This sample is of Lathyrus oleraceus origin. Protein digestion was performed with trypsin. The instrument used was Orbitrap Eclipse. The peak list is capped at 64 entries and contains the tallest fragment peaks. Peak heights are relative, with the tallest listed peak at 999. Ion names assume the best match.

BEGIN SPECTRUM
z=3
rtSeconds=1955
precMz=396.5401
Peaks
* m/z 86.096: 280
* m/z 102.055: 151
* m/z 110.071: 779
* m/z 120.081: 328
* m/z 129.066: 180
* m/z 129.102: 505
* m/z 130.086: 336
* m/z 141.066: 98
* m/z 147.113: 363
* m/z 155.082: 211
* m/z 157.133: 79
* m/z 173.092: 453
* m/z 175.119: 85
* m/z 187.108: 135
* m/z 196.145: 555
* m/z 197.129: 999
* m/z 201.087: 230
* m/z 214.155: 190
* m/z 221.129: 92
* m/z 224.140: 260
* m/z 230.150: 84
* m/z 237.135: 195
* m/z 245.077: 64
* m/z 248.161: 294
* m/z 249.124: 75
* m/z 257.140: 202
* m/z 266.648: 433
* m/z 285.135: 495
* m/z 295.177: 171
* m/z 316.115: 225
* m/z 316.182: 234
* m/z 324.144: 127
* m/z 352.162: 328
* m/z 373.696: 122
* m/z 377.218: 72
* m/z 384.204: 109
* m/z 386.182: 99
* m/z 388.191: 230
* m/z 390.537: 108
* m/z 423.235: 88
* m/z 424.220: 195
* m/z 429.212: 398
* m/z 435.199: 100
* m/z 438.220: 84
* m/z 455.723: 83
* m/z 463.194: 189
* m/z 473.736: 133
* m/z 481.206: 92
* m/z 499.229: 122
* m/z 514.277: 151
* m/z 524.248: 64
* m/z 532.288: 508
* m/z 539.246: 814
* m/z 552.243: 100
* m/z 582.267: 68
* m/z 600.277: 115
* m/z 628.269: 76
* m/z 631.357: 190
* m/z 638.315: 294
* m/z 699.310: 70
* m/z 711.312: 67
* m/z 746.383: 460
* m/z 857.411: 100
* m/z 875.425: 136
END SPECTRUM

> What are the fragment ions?
86.096: imm(L/I), 102.055: imm(E), 110.071: imm(H), 120.081: imm(F), 129.102: y(1)-H2O+, 130.086: y(1)-NH3+, 147.113: y(1)+, 173.092: int(AE-CO), 201.087: int(AE), 214.155: a(2)+, 221.129: int(FT-CO), 224.140: b(2)-H2O+, 230.150: y(2)-H2O+, 237.135: int(VH), 245.077: int(ED), 248.161: y(2)+, 249.124: int(FT), 257.140: int(HF-CO), 266.648: y(4)++, 285.135: int(HF), 295.177: b(3)-H2O+, 316.115: int(AED), 316.182: y(5)++, 352.162: int(DVH), 373.696: y(6)++, 377.218: y(3)-H2O+, 384.204: int(VHF), 386.182: int(HFT), 388.191: b(7)-H2O++, 390.537: precursor-H2O+++, 424.220: b(4)-H2O+, 429.212: y(7)-H2O++, 438.220: y(7)++, 473.736: y(8)++, 481.206: int(EDVH), 499.229: int(DVHF), 514.277: y(4)-H2O+, 532.288: y(4)+, 539.246: b(5)-H2O+, 631.357: y(5)+, 638.315: b(6)-H2O+, 746.383: y(6)+, 857.411: y(7)-H2O+, 875.425: y(7)+

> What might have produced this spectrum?
QLAEDVHFTK - confident

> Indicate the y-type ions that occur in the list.
y1, y2, y4, y5, y6, y7 and y8.

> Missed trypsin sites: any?
There are none.